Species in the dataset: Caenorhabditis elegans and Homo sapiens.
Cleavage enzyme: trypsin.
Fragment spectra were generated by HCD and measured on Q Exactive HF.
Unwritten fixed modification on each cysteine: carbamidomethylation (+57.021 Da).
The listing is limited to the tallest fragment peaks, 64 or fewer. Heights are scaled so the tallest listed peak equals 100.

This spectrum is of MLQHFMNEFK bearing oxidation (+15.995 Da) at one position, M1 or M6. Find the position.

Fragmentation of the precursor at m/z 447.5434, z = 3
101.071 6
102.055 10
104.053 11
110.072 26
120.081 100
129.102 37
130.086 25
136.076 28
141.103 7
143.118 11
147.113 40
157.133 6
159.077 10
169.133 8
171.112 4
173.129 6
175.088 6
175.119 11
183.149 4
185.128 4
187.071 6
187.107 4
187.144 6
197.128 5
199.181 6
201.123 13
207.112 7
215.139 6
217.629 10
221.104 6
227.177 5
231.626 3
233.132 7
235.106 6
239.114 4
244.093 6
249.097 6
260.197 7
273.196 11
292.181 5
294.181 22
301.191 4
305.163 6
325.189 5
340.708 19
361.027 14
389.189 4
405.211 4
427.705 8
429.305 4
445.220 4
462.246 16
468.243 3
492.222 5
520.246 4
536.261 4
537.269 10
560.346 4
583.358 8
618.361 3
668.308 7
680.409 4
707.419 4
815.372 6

Result: site M1, M(+15.99)LQHFMNEFK. With the modification on M1 there is a fit to b(3) at 389.189, y(5) at 668.308 and y(6) at 815.372; with it on M6 there is not.

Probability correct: 0.99
Peak identities: immonium Q = 101.071, immonium E = 102.055, immonium M = 104.053, immonium H = 110.072, immonium F = 120.081, y(1)-18 = 129.102, y(1)-17 = 130.086, y(1) = 147.113, b(2)-64 = 197.128, a(2) = 233.132, int. NE = 244.093, y(2) = 294.181, b(3)-64 = 325.189, b(3) = 389.189, y(3)-18 = 405.211, b(4)-64 = 462.246, y(4)-17 = 520.246, y(4) = 537.269, y(5) = 668.308, y(6) = 815.372